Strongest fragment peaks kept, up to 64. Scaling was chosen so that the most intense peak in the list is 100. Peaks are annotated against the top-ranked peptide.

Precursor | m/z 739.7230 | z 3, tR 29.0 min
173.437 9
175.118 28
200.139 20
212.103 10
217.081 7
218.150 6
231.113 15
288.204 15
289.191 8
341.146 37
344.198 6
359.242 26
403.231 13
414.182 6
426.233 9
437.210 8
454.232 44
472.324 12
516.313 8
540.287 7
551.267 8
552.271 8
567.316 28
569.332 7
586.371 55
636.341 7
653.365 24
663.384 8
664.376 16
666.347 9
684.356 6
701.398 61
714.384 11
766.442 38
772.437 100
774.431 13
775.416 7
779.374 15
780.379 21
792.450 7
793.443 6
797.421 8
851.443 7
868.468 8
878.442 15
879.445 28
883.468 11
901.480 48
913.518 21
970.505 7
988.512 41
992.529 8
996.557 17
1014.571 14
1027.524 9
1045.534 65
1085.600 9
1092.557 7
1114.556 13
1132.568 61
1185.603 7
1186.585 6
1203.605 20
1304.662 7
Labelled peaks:
y_1 +R	175.118
y_2 +I	288.204
y_3 +A	359.242
y_4 +L	472.324
y_5 +N	586.371
y_6 +D	701.398
y_7 +A	772.437
y_8 +E	901.480
y_9 +S	988.512
y_10 +G	1045.534
y_11 +S	1132.568
y_12 +A	1203.605
y_13 +T	1304.662
b_2 +AK	200.139
b_5 +PNE	540.287
b_6 +I	653.365
b_7 +I	766.442
b_8 +F	913.518
b_9 +T	1014.571
b_10 +A	1085.600
y_8-H2O	883.468
y_9-H2O	970.505
y_10-H2O	1027.524
y_11-H2O	1114.556
y_12-H2O	1185.603
y_12-NH3	1186.585
b_6-NH3	636.341
b_9-H2O	996.557
int(PN)	212.103
int(SE)	217.081
int(PNE)	341.146
int(PNEI)	454.232
int(PNEII)	567.316
int(PNEIIF)	714.384
Top hit: AKPNEIIFTASGSEADNLAIR [firm, 99%]
Modifications: none | Explained intensity: 75% | Bond coverage: 17 of 20 | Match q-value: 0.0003 | Residues whose order the peaks leave open: A1-K2, P3-E5

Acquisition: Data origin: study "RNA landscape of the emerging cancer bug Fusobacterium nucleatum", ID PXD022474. The sample analysed here came from Fusobacterium nucleatum subsp. nucleatum ATCC 23726. The sample: strain: ATCC 23726. Digested with trypsin. Data were collected with HCD fragmentation on Orbitrap Fusion.